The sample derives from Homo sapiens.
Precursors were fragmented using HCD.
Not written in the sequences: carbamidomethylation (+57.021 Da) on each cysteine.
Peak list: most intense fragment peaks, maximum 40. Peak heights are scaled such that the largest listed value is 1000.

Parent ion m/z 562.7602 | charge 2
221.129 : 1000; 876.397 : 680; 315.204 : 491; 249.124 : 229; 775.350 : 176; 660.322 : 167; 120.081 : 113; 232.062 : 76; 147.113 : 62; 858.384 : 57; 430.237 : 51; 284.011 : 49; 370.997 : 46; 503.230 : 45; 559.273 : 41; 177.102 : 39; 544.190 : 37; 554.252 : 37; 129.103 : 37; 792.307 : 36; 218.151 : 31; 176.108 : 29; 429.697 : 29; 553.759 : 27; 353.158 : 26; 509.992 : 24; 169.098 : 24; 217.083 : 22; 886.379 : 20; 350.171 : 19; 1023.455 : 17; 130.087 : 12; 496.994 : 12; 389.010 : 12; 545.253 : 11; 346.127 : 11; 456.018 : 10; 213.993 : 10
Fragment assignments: y1 147.113; y2 218.151; y3 315.204; y5 559.273; y6 660.322; y7 775.350; y8 876.397; b2 249.124; b3 350.171; y1-H2O 129.103; y1-NH3 130.087; y8-H2O 858.384; y8-H2O++ 429.697; y9-H2O++ 503.230; b7-H2O 792.307; a2 221.129; precursor-H2O++ 553.759; precursor-NH3++ 554.252; int PA 169.098; int TD 217.083; int DTE 346.127; F immonium 120.081
Candidate peptides: {"TFTDTEDPAK": "99%"}
Formula: C48H73N11O20 | Calculated monoisotopic mass: 1123.5033 Da | Explained intensity: 88% | Bonds covered: 7 of 9 | Protein: Retinol-binding protein 4 (RBP4, P02753) | Organism: Homo sapiens